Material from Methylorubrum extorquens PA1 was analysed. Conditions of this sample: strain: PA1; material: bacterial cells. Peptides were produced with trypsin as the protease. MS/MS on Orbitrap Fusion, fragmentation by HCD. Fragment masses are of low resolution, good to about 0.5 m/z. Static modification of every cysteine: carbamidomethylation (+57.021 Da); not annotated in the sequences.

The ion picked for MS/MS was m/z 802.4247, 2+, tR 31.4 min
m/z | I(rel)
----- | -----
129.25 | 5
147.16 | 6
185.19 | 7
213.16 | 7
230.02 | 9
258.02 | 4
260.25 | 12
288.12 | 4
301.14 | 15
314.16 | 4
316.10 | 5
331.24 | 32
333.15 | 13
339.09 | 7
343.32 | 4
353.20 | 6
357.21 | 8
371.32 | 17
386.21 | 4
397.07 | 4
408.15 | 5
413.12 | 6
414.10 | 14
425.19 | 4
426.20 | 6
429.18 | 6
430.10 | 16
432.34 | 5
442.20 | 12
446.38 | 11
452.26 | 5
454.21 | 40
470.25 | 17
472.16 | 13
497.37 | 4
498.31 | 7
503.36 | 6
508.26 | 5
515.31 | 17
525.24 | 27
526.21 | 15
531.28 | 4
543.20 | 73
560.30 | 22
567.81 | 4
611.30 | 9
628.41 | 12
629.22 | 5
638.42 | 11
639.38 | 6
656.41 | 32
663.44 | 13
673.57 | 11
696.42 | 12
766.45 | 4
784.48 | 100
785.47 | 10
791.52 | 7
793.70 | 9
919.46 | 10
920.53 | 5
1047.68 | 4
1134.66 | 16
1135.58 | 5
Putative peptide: LVTGVSQQQGGSSSLR [0.99]
Chemical formula: C65H114N22O25
Monoisotopic mass: 1602.8325 Da
Intensity explained: 23%
Backbone bonds with an ion: 9 of 15
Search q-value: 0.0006
Precursor neutral mass: 1602.835 Da
Order taken from the database: L1-V2, G10-S14, L15-R16
Fragment assignments:
ion	m/z
a(2)	185.19
b(2)	213.16
y(2)	288.12
b(3)	314.16
a(4)	343.32
b(4)-18	353.20
y(3)-18	357.21
b(4)	371.32
b(5)-18	452.26
b(5)	470.25
y(10)-18(2+)	515.31
y(5)-18	531.28
y(11)(2+)	567.81
y(7)	663.44
y(14)(2+)	696.42
y(8)	791.52
p-18(2+)	793.70
y(9)	919.46
y(9) 13C	920.53
y(10)	1047.68
y(11)	1134.66
y(11) 13C	1135.58